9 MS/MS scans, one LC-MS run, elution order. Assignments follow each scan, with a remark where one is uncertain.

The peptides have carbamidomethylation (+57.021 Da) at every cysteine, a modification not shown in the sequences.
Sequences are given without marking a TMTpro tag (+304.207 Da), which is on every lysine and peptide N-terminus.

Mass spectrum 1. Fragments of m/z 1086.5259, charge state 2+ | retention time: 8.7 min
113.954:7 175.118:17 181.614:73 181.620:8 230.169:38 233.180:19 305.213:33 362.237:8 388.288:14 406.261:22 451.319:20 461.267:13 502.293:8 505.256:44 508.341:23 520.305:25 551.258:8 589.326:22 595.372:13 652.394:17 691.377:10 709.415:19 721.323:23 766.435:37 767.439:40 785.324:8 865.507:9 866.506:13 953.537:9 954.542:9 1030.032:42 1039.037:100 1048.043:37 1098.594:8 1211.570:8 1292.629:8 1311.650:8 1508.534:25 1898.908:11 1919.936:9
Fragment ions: 451.319 (y1 +K), 508.341 (y2 +G), 595.372 (y3 +S), 652.394 (y4 +G), 709.415 (y5 +G), 766.435 (y6 +G), 865.507 (y7 +V), 406.261 (b1 +T), 520.305 (b2 +N), 502.293 (b2-H2O), 589.326 (b3-H3PO4), 305.213 (whole tag)
Peptide candidates: {"TNS(ph)TGGSSGSSVGGGSGK": "favoured, 80%", "TNST(ph)GGSSGSSVGGGSGK": "outside chance, 15%"}
The fragments leave the site open.

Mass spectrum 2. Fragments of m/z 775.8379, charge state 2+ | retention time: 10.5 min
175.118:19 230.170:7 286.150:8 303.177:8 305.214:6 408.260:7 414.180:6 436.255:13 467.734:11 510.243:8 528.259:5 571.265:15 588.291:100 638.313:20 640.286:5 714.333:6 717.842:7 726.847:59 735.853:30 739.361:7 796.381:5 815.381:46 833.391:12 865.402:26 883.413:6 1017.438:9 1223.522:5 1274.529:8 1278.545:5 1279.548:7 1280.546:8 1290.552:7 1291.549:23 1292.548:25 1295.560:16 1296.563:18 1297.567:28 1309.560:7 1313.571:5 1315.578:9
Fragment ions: 175.118 (y1 +R), 303.177 (y2 +Q), 588.291 (y5 +PGM), 436.255 (b1 +M), 638.313 (b3 +SD), 739.361 (b4 +T), 796.381 (b5 +G), 286.150 (y2-NH3), 571.265 (y5-NH3), 714.333 (y7-H3PO4), 815.381 (y8-H3PO4), 1017.438 (y10-H3PO4), 865.402 (b6-H3PO4), 408.260 (a1), 726.847 (precursor-H3PO4 2+), 414.180 (int. PGMQ), 305.214 (whole tag)
Peptide candidates: {"MSDTGS(ph)PGMQR": "secure, 99%"}
Cleavages seen: 7 of 10

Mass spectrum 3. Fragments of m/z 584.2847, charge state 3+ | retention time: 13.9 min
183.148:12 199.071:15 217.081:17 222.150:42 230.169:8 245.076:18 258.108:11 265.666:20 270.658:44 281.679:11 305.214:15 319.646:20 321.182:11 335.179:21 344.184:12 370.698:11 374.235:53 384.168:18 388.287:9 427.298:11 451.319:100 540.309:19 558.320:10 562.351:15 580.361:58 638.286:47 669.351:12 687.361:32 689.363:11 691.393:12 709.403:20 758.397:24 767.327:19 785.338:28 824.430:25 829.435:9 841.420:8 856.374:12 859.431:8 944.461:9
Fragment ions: 451.319 (y1 +K), 580.361 (y2 +E), 709.403 (y3 +E), 824.430 (y4 +D), 785.338 (b4), 856.374 (b5 +A), 562.351 (y2-H2O), 281.679 (y2-H2O 2+), 691.393 (y3-H2O), 558.320 (b3-H3PO4), 638.286 (b3-H2O), 687.361 (b4-H3PO4), 767.327 (b4-H2O), 758.397 (b5-H3PO4), 829.435 (b6-H3PO4), 944.461 (b7-H3PO4), 199.071 (int. SE-H2O), 217.081 (int. SE), 245.076 (int. DE), 258.108 (int. AAD), 305.214 (whole tag)
Peptide candidates: {"S(ph)PSEAADEEK": "secure, 99%"}
Cleavages seen: 6 of 9

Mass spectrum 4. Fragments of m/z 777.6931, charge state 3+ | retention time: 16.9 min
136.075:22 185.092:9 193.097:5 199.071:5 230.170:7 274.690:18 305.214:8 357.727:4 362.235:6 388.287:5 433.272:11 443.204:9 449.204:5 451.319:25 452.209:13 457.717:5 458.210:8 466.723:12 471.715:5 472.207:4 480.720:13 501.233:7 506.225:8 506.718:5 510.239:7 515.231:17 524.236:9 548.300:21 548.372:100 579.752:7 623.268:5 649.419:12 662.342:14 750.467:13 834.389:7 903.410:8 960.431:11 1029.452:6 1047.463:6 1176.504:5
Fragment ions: 451.319 (y1 +K), 548.372 (y2 +P), 274.690 (y2 2+), 649.419 (y3 +T), 750.467 (y4 +T), 362.235 (b1 +G), 433.272 (b2 +A), 548.300 (b3 +D), 662.342 (b4 +N), 834.389 (b6 +DG), 903.410 (b7-H3PO4), 960.431 (b8-H3PO4), 1047.463 (b9-H3PO4), 1176.504 (b10-H3PO4), 136.075 (immonium Y), 305.214 (whole tag)
Peptide candidates: {"GADNDGS(ph)GSESGYTTPK": "secure, 98%"}
Cleavages seen: 9 of 16

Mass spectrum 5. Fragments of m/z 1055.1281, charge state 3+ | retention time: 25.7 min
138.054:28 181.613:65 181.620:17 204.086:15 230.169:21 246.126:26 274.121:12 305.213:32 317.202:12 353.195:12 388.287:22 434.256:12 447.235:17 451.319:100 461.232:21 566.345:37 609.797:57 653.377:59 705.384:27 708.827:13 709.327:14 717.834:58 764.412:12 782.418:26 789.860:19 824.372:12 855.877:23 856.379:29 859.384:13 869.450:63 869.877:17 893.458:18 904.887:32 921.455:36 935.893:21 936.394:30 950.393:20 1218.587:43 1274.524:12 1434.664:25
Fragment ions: 451.319 (y1 +K), 566.345 (y2 +D), 653.377 (y3 +S), 782.418 (y4 +E), 869.450 (y5 +S), 434.256 (b1 +E), 705.384 (b3 +RD), 353.195 (b3 2+), 921.455 (b5 +SE), 461.232 (b5 2+), 764.412 (y4-H2O), 1218.587 (b8-H3PO4), 609.797 (b8-H3PO4 2+), 1434.664 (b10-H3PO4), 717.834 (b10-H3PO4 2+), 789.860 (b12-H3PO4 2+), 869.877 (b13-H3PO4 2+), 893.458 (a5), 246.126 (int. CL-CO), 274.121 (int. CL), 305.213 (whole tag)
Peptide candidates: {"ERDSELS(ph)DTDSGCCLGQSESDK": "secure, 98%"}
Cleavages seen: 8 of 21

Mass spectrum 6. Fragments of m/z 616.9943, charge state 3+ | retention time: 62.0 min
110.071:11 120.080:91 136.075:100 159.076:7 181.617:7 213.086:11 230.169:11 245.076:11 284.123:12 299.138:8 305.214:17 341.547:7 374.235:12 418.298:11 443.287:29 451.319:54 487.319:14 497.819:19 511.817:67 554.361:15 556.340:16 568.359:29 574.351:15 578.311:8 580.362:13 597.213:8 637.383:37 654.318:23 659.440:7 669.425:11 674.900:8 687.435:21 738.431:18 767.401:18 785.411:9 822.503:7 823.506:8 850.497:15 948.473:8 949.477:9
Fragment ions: 451.319 (y1 +K), 580.362 (y2 +E), 637.383 (y3 +G), 738.431 (y4 +T), 785.411 (b4), 948.473 (b5 +Y), 487.319 (b2-H3PO4), 574.351 (b3-H3PO4), 654.318 (b3-H2O), 687.435 (b4-H3PO4), 767.401 (b4-H2O), 850.497 (b5-H3PO4), 159.076 (int. TG), 136.075 (immonium Y), 305.214 (whole tag), 949.477 (b5 13C)
Peptide candidates: {"S(ph)ISLYYTGEK": "secure, 99%"}
Cleavages seen: 6 of 9

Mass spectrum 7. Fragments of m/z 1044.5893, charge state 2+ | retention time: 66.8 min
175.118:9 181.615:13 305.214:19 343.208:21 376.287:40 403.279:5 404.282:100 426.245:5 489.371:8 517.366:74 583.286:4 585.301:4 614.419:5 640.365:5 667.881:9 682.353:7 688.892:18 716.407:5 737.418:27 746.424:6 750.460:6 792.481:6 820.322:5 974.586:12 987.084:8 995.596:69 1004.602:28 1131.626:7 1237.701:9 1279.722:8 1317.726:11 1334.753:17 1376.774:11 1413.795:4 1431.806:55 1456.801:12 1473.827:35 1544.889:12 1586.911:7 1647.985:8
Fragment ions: 175.118 (y1 +R), 343.208 (y3 +PA), 404.282 (b1 +V), 517.366 (b2 +L), 614.419 (b3 +P), 426.245 (y4-H3PO4), 792.481 (y7-H3PO4), 1279.722 (y12-H3PO4), 640.365 (y12-H3PO4 2+), 1376.774 (y13-H3PO4), 688.892 (y13-H3PO4 2+), 1473.827 (y14-H3PO4), 737.418 (y14-H3PO4 2+), 1586.911 (y15-H3PO4), 1647.985 (b13-H3PO4), 376.287 (a1), 489.371 (a2), 995.596 (precursor-H3PO4 2+), 583.286 (int. PPPAGY), 585.301 (int. PPAGYV), 305.214 (whole tag)
Peptide candidates: {"VLPPPAGYVPIRT(ph)PAR": "secure, 99%"}
Cleavages seen: 5 of 15

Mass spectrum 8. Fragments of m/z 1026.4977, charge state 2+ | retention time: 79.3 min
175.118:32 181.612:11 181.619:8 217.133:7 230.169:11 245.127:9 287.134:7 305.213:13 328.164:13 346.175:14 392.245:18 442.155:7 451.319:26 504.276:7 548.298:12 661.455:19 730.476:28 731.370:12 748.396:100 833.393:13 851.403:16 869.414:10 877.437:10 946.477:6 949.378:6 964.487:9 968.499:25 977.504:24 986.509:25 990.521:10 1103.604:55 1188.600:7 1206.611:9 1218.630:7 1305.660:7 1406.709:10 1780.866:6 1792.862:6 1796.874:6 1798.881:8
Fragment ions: 175.118 (y1 +R), 504.276 (y4 +TVE), 748.396 (y6 +PF), 877.437 (y7 +E), 990.521 (y8 +L), 1103.604 (y9 +I), 1218.630 (y10 +D), 1305.660 (y11 +S), 1406.709 (y12 +T), 392.245 (b1 +S), 949.378 (b6), 287.134 (y2-NH3), 731.370 (y6-NH3), 548.298 (b3-H3PO4), 851.403 (b6-H3PO4), 964.487 (b7-H3PO4), 1206.611 (b9-H3PO4), 977.504 (precursor-H3PO4 2+), 217.133 (int. PF-CO), 245.127 (int. PF), 328.164 (int. PFT-H2O), 346.175 (int. PFT), 305.213 (whole tag)
Peptide candidates: {"SSS(ph)TSDILEPFTVER": "favoured, 70%", "SS(ph)STSDILEPFTVER": "outside chance, 30%"}
The fragments leave the site open.

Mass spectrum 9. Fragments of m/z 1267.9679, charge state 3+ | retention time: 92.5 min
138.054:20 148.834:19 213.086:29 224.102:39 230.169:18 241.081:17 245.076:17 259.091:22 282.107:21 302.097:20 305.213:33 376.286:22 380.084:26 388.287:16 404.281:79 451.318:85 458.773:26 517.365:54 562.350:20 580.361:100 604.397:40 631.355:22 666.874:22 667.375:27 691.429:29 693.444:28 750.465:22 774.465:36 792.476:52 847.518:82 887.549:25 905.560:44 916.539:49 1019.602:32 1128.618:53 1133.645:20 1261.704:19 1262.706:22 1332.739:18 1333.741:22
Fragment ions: 451.318 (y1 +K), 580.361 (y2 +E), 693.444 (y3 +I), 750.465 (y4 +G), 847.518 (y5 +P), 404.281 (b1 +V), 517.365 (b2 +L), 604.397 (b3 +S), 691.429 (b4 +S), 792.476 (b5 +T), 905.560 (b6 +I), 1019.602 (b7 +N), 1133.645 (b8 +N), 1261.704 (b9 +Q), 1332.739 (b10 +A), 562.350 (y2-H2O), 916.539 (y6-H3PO4), 458.773 (y6-H3PO4 2+), 1128.618 (y8-H3PO4), 774.465 (b5-H2O), 887.549 (b6-H2O), 376.286 (a1), 213.086 (int. PD), 241.081 (int. EE-H2O), 245.076 (int. DE), 259.091 (int. EE), 302.097 (int. DEG), 380.084 (int. PDS(ph)), 305.213 (whole tag), 1262.706 (b9 13C), 1333.741 (b10 13C)
Peptide candidates: {"VLSSTINNQAVETDEGIEEEIPDS(ph)PGIEK": "secure, 99%"}
Cleavages seen: 15 of 28

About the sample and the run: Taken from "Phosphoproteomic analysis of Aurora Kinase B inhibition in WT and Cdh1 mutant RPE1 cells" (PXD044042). The origin of the sample is Homo sapiens. Urea lysis, reduction/alkylation, LysC/trypsin digestion, TMT16 labelling, pooling, Fe-NTA phosphopeptide enrichment, StageTip desalting; hrMS2 on Orbitrap Eclipse (flow-through fractionated by basic reverse phase for RTS-SPS-MS3). Experimental condition: strain: RPE1; material: cells; tmt mix: wild type and Cdh1 mutant, barasertib and untreated. The digesting enzyme was trypsin. The fragmentation method was HCD, and the measurements were made on Orbitrap Eclipse.